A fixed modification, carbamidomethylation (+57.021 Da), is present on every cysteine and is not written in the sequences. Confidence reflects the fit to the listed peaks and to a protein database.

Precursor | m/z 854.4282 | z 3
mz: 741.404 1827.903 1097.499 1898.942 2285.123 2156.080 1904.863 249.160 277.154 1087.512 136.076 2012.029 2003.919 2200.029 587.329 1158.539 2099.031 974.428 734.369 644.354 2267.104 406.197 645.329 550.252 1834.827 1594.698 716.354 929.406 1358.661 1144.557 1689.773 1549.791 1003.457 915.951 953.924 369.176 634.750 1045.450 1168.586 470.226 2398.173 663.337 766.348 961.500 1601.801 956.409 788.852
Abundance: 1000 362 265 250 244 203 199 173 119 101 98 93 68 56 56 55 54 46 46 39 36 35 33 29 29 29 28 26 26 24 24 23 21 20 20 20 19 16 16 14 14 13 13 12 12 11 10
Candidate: YLEGSIAPEDKGSCSLLPGPPFAR
Certainty: high
Runners-up: none
Modified residues: only the fixed ones; Mass error: -0.2 ppm; Matched intensity: 72%; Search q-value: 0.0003; Organism: Homo sapiens
Identified fragments: imm Y = 136.08, a2+ = 249.16, b2+ = 277.15, b3+ = 406.20, internal-PEDK = 470.23, b5+ = 550.25, y5+ = 587.33, y6+ = 644.35, b6-H2O+ = 645.33, b6+ = 663.34, b7-H2O+ = 716.35, b7+ = 734.37, y7+ = 741.40, b15-H2O++ = 788.85, b15+ = 1594.70, y15+ = 1601.80, b16-H2O+ = 1689.77, y17+ = 1827.90, y18+ = 1898.94, y19+ = 2012.03, y21+ = 2156.08, y22-H2O+ = 2267.10, y22+ = 2285.12

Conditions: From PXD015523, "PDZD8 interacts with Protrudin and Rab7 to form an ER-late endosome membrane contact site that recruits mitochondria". Biological source: Homo sapiens. DSP-crosslinked HCT116 lysates; antibody pull-down on protein G magnetic beads, on-column trypsin digestion, C18 StageTips; 50 cm PepMap column, 140 min gradient, Q Exactive Plus, data-dependent top-10 HCD; MaxQuant/Andromeda peak lists. Sample details: strain: HCT116; material: cells; treatment: DSP crosslinking; extract: immunoprecipitation, on-bead tryptic digest. The digestion used trypsin. Instrument: Q Exactive Plus. The software merged each recognised isotope cluster into one peak at charge 1.